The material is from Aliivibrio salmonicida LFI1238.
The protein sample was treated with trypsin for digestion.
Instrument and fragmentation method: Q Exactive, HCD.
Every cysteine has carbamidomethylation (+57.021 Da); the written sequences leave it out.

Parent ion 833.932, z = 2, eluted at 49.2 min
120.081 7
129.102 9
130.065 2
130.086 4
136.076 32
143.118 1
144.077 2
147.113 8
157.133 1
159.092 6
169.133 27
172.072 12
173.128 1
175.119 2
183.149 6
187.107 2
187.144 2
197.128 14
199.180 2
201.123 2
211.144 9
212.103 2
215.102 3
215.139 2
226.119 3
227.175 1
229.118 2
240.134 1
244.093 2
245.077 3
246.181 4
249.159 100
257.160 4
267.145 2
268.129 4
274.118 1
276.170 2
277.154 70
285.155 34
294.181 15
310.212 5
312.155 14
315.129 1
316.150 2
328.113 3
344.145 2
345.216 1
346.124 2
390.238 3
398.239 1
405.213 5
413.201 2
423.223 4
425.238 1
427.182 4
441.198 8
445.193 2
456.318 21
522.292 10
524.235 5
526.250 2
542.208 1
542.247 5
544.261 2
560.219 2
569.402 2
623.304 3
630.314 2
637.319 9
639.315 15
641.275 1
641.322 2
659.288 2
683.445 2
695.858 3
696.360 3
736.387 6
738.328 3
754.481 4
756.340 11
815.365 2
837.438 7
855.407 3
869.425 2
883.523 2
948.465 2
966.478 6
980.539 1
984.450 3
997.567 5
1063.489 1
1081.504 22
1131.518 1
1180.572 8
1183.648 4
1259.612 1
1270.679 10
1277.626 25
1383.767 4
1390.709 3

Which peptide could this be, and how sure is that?
YILPVDETVDVEFK
Posterior probability: 99%

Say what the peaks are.
147.11  y1
294.18  y2
423.22  y3
522.29  y4
637.32  y5
736.39  y6
837.44  y7
966.48  y8
1081.50  y9
1180.57  y10
1277.63  y11
639.32  y11^2
1390.71  y12
695.86  y12^2
277.15  b2
390.24  b3
129.10  y1-18
130.09  y1-17
276.17  y2-18
405.21  y3-18
948.47  y8-18
1063.49  y9-18
1259.61  y11-18
630.31  y11-18^2
249.16  a2
169.13  int. PV-28
173.13  int. TV-28
183.15  int. LP-28
187.11  int. VD-28
197.13  int. PV
199.18  int. IL-28
201.12  int. TV
211.14  int. LP
215.10  int. VD
227.18  int. IL
229.12  int. VE
245.08  int. DE
310.21  int. LPV
312.16  int. PVD
316.15  int. TVD
328.11  int. DET-18
344.15  int. VDE
346.12  int. DET
425.24  int. LPVD
441.20  int. PVDE
445.19  int. VDET
542.25  int. PVDET
120.08  F immonium
136.08  Y immonium
696.36  y12^2 M+1
Likely interfering peptide: NGLISWNEANLPLVK (2+, m/z 834.46): b2 172.07, y2 246.18, b3 285.16, b4 398.24, y4 456.32, y5 569.40, y6 683.45, y7 754.48, y8 883.52, y9 997.57, y10 1183.65, y11 1270.68, y12 1383.77